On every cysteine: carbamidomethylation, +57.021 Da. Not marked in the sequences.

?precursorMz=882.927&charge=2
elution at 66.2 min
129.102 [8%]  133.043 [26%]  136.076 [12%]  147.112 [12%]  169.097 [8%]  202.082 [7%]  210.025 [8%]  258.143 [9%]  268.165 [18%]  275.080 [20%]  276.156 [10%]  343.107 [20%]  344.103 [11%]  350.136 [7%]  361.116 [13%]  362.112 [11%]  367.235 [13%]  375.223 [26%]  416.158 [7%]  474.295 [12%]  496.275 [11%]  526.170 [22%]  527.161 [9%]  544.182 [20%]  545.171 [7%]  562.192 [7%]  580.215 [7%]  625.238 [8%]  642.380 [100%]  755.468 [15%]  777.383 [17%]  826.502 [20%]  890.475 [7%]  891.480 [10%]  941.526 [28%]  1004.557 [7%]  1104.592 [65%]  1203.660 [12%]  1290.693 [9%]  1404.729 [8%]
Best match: EACNSVYDALPAVVEK (near certain)
Mods: only the fixed ones; Molecular formula: C76H121N19O27S; Explained intensity: 84%; Cleavages seen: 12 of 15; Neutral mass: 1763.839 Da; Residues whose order the peaks leave open: E1-C3, P11-A12
Annotated peaks: y1-H2O at 129.10, imm C(cam) at 133.04, imm Y at 136.08, y1 at 147.11, internal-PA at 169.10, internal-NS at 202.08, y2-H2O at 258.14, internal-PAV at 268.17, internal-CN at 275.08, y2 at 276.16, b3-H2O at 343.11, internal-CNS-H2O at 344.10, internal-YDA at 350.14, b3 at 361.12, internal-CNS at 362.11, internal-PAVV at 367.24, y3 at 375.22, y4 at 474.30, internal-PAVVE at 496.28, b5-H2O at 544.18, b5-NH3 at 545.17, b5 at 562.19, y6 at 642.38, y7 at 755.47, y8 at 826.50, y9 at 941.53, y10 at 1104.59, y11 at 1203.66, y12 at 1290.69, y13 at 1404.73

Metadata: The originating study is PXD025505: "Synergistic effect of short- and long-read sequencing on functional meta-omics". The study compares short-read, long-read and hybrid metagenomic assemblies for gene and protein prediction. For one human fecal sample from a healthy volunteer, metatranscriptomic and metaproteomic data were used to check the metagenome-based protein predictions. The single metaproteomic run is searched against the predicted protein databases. The sample: organism: human gut metagenome; material: feces; clinical group: healthy; extract: protein fraction from sequential DNA/RNA/protein extraction, in-gel tryptic digest. For digestion, trypsin was used. What were the spectra measured on? Q Exactive HF.